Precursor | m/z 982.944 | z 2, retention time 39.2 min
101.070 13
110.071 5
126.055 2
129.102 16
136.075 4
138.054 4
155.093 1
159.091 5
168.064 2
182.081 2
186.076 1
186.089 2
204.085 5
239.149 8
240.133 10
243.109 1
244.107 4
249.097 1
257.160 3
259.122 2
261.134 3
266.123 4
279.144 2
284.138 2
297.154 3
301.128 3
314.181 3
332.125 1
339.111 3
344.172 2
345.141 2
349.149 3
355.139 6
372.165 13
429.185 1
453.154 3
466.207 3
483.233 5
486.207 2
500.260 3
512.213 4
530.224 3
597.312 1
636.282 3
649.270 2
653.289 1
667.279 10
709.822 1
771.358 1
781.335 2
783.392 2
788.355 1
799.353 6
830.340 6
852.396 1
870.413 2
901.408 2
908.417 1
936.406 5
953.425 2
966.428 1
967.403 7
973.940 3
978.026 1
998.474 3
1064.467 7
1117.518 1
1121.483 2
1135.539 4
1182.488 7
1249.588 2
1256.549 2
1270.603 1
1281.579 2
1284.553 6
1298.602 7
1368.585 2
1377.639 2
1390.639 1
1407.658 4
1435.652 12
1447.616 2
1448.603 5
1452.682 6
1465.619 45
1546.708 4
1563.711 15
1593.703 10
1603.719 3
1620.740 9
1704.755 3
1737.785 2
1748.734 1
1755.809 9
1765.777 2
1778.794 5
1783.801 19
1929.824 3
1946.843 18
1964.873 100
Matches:
1) WGQKPWSQHYHQGYY | 99%
Mods: none
Elemental formula: C94H117N25O23
Matched intensity: 74%
Observed mass: 1963.873 Da
Identified fragments:
1964.873 precursor
1465.619 y11
1783.801 b14
1563.711 b12
372.165 b3
101.070 imm. Q
1435.652 b11
667.279 y5
1593.703 y12
1755.809 a14
1620.740 b13
1298.602 b10
1182.488 y9
967.403 y7
355.139 b3-NH3
799.353 int(PWSQHY)
830.340 y6
1448.603 y11-NH3
1778.794 y14
483.233 b4-NH3
159.091 imm. W
110.071 imm. H
136.075 imm. Y
1407.658 a11
244.107 b2
1546.708 b12-NH3
266.123 int(QH)
512.213 y4-H2O
1135.539 b9
349.149 int(QGY)
530.224 y4
500.260 b4
1603.719 b13-NH3
998.474 b8
301.128 int(HY)
1704.755 y13-NH3
257.160 int(QK)
636.282 int(PWSQH)
314.181 int(GQK)
973.940 precursor-H2O(2+)
1765.777 b14-H2O
486.207 int(YHQG)
1368.585 y10
1447.616 y11-H2O
284.138 int(PW)
1281.579 b10-NH3
870.413 b7
783.392 b6
345.141 y2
344.172 a3
182.081 y1
852.396 y13-H2O(2+)
429.185 int(QHY)
1270.603 a10
788.355 y12-H2O(2+)
597.312 b5
709.822 b11-NH3(2+)
1117.518 b9-H2O

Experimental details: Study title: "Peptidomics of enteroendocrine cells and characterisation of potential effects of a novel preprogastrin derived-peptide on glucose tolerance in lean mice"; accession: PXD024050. The origin of the sample is Mus musculus. The peptides were not produced by a protease digestion step. The spectra were recorded on Q Exactive.